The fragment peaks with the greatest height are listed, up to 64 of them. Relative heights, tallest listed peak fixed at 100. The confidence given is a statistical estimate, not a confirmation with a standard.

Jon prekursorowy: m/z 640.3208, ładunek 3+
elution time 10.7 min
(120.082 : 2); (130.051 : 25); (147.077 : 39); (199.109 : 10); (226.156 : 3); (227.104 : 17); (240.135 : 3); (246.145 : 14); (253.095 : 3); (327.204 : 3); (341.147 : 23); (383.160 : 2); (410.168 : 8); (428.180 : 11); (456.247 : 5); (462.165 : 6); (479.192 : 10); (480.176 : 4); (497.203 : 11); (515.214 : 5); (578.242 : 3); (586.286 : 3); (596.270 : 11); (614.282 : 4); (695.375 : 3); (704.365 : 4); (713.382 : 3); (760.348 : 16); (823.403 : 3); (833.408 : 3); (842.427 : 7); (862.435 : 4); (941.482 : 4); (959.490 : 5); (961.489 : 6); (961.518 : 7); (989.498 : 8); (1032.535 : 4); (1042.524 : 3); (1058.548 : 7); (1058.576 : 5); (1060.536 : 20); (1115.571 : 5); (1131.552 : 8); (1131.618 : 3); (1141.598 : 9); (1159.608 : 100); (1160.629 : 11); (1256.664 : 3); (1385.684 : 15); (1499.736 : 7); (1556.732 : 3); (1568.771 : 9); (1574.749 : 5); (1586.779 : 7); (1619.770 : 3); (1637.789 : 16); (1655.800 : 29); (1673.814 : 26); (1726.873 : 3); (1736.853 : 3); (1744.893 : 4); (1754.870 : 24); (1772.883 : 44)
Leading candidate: TPKEKEEFAVPENSSVQ - high, 99%
Formula: C83H131N21O31
Calculated monoisotopic mass: 1917.9320 Da
Error: +4.5 ppm
Intensity explained: 75%
Cleavages seen: 14 of 16
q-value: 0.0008
Precursor neutral mass: 1917.941 Da
Order taken from the database: T1-P2, K5-E6
Fragment assignments: 147.077 = y1, 246.145 = y2, 760.348 = y7, 199.109 = b2, 327.204 = b3, 456.247 = b4, 713.382 = b6, 842.427 = b7, 989.498 = b8, 1060.536 = b9, 1159.608 = b10, 1256.664 = b11, 1385.684 = b12, 1499.736 = b13, 1586.779 = b14, 1673.814 = b15, 1772.883 = b16, 130.051 = y1-NH3, 1574.749 = y14-H2O, 695.375 = b6-H2O, 1042.524 = b9-H2O, 1141.598 = b10-H2O, 1568.771 = b14-H2O, 1655.800 = b15-H2O, 1754.870 = b16-H2O, 1032.535 = a9, 1744.893 = a16, 226.156 = internal PK, 227.104 = internal PE, 341.147 = internal PEN, 428.180 = internal PENS, 515.214 = internal PENSS, 614.282 = internal PENSSV, 120.082 = imm(F)

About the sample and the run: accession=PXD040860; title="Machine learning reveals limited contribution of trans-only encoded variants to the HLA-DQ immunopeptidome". This sample is of Homo sapiens origin. Keep in mind that nobody digested this sample with a protease before measuring it. MS instrument: TripleTOF 5600.